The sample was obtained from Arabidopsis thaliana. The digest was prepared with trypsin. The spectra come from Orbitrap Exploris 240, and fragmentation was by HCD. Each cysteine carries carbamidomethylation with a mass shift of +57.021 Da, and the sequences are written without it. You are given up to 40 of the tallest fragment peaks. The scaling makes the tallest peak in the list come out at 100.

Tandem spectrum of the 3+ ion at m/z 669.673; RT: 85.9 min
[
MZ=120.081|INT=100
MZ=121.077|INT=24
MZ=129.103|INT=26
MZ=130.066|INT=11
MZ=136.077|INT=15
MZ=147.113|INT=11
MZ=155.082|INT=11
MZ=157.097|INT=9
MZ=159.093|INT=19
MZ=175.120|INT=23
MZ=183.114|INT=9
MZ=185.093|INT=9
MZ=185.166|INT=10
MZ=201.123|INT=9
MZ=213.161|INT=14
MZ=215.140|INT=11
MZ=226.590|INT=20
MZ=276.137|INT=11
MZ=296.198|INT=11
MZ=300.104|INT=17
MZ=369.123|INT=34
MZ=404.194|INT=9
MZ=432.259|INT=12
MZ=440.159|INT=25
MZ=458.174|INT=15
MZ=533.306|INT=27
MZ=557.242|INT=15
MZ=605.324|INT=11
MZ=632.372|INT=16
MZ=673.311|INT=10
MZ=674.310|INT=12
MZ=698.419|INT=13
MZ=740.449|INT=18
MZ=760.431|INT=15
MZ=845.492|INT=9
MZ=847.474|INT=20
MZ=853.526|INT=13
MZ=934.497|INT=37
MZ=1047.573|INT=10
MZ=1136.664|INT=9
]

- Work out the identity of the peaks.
  175.120: y1 +R
432.259: y4 +SGL
533.306: y5 +T
632.372: y6 +V
760.431: y8 +GA
847.474: y9 +S
934.497: y10 +S
1047.573: y11 +L
300.104: b3 +[Gln->pyro-Glu]-QGM
458.174: b5 +SA
557.242: b6 +V
369.123: b4-H2O
440.159: b5-H2O
183.114: internal LS-H2O
201.123: internal LS
276.137: internal FQ
404.194: internal FQQ
120.081: imm F

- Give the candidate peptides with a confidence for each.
  [Gln->pyro-Glu]-QGMSAVFQQLSSGAVTSGLR (near certain, 99%)

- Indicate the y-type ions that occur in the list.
  y1, y4, y5, y6, y8, y9, y10 and y11.

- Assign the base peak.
  m/z: 120.081 | Ion: imm F | Description: the immonium ion of phenylalanine

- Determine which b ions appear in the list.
  b3, b5 and b6.

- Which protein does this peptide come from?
  Cyclase-associated protein 1 (CAP1, O65902), residues 260 to 279; it is shared, with other genes numbering 2.